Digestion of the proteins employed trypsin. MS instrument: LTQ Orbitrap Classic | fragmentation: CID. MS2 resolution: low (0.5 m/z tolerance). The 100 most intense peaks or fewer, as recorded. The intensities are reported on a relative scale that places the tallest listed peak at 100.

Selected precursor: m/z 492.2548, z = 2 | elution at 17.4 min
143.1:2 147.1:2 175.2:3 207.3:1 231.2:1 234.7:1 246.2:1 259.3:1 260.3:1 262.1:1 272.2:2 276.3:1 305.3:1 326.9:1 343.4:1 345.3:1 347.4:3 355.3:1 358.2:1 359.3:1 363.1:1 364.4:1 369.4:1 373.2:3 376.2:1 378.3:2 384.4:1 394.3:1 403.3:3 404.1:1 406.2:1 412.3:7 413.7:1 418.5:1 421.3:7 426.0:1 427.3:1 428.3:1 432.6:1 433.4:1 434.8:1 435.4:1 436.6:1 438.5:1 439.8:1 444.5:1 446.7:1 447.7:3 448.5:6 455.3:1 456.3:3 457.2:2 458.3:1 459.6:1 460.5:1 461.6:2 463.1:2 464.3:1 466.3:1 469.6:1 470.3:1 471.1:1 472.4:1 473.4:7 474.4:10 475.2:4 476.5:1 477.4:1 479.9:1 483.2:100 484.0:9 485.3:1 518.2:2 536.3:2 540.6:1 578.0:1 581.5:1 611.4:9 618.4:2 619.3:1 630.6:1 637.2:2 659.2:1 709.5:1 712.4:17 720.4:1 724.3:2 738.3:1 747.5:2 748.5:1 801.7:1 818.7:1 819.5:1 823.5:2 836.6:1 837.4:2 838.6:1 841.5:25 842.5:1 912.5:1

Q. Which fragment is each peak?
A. {"272.2": "b3", "347.4": "y3", "373.2": "b4", "412.3": "y7-H2O++", "421.3": "y7++", "483.2": "precursor-H2O++", "536.3": "b5", "611.4": "y5", "712.4": "y6", "823.5": "y7-H2O", "841.5": "y7", "842.5": "y7 isotope"}

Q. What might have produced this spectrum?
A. AAETYTTVK [99%]

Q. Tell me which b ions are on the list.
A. b3, b4 and b5.